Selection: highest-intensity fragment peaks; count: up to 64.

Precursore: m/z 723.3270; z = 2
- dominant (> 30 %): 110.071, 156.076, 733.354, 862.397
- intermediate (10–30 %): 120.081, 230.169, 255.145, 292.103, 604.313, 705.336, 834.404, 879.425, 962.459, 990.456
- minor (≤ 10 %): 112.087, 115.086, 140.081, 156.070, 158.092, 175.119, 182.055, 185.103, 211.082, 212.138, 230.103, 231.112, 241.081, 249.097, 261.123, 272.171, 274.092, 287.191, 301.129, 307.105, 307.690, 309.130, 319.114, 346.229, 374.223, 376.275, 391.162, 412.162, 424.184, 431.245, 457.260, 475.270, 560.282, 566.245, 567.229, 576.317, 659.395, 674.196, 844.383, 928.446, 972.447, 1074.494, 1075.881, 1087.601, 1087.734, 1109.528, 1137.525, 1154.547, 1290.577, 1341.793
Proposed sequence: [TMT6plex]-GSTEEEQFH[Oxidation]H, fairly confident, 90%
Modified residues: a TMT 6/10/11-plex tag on the N-terminus and oxidation on H9
Elemental formula: C58[13C]4H89N16[15N]O23
Cleavages seen: 9 of 9
Measured neutral mass: 1444.639 Da
Residues the ladder does not order: none
Matched peaks: 156.076 is y1 | 110.071 is imm(H) | 862.397 is b6 | 733.354 is b5 | 990.456 is b7 | 604.313 is b4 | 230.169 is tag ion | 834.404 is a6 | 120.081 is imm(F) | 962.459 is a7 | 475.270 is b3 | 374.223 is b2 | 576.317 is a4 | 567.229 is y4-NH3 | 309.130 is y2 | 1137.525 is b8 | 1290.577 is b9 | 972.447 is b7-H2O | 287.191 is b1 | 301.129 is internal FH[Oxidation] | 844.383 is b6-H2O | 566.245 is y4-H2O | 346.229 is a2 | 1109.528 is a8 | 457.260 is b3-H2O

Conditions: Biological source: Chlamydomonas reinhardtii. Sample details: method: TMT 6-plex, Q Exactive Plus. Digestion: trypsin. Precursors were fragmented using HCD.